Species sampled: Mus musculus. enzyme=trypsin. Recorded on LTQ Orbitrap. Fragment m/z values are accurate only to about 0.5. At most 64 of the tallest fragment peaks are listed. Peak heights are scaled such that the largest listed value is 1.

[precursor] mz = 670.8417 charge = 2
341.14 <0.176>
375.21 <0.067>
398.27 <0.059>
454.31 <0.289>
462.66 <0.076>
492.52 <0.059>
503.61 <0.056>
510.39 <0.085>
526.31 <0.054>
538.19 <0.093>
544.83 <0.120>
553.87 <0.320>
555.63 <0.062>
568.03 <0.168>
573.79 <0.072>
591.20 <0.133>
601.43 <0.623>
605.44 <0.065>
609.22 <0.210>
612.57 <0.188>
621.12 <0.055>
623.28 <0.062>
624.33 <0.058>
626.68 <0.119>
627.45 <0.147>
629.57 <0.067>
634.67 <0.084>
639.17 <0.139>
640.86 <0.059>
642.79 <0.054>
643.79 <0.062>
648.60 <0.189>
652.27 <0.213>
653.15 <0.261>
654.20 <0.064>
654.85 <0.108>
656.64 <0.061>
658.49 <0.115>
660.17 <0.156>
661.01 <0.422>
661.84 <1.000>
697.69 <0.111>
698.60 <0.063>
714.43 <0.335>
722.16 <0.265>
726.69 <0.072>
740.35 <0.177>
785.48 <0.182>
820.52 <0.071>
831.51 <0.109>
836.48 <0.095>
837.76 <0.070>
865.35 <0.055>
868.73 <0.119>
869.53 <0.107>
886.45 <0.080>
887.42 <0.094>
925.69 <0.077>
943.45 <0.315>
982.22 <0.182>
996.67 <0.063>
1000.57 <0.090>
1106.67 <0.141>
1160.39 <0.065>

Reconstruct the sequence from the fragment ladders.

The precursor's neutral mass is 1339.669 Da, given m/z 670.8417 and charge 2+.

y series, C-terminal end first, starting from the mass of water plus a proton (19.018):
y(n) 341.14: +322.12 = a gap, not read here
y(n) 454.31: +113.17 = L/I
y(n) 601.43: +147.12 = F
y(n) 714.43: +113.00 = L/I
y(n) 785.48: +71.05 = A
y(n) 886.45: +100.97 = T
y(n) 943.45: +57.00 = G
y(n) 1106.67: +163.22 = Y
From the last y ion to the intact peptide (MH+): 234.01 = possibly A + Y, or F + S, or H + P, or M(+15.99) + S

Starting from a proton (1.007), the b series reads from the N-terminus:
b(n) 398.27: +397.26 = a gap, not read here
b(n) 740.35: +342.08 = possibly R + W
b(n) 887.42: +147.07 = F
b(n) 1000.57: +113.15 = L/I
b(n) 1160.39: +159.82 = C(+57.02)
Taking water and the last b ion from MH+ leaves 162.28 = a gap, not read here

Result: [234.01]YGTALFLC[+57.0215][162.28], incomplete where a mass is shown. Mass does not tell L from I, so L stands for either.

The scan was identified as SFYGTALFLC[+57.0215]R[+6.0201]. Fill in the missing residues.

SF weighs 234.100, for the gap of 234.01.
R[+6.0201] weighs 162.121, for the gap of 162.28.
Total: 1339.669 Da calculated, 1339.669 Da from the precursor.

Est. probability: 99%
Explained peaks:
y2	341.14
y3	454.31
y4	601.43
y5	714.43
y6	785.48
y7	886.45
y8	943.45
y9	1106.67
y9²⁺	553.87
b3	398.27
b7	740.35
b8	887.42
b9	1000.57
b10	1160.39
b5-H2O	538.19
b6-H2O	609.22
b6 or y10²⁺	627.45
prec-H2O²⁺	661.84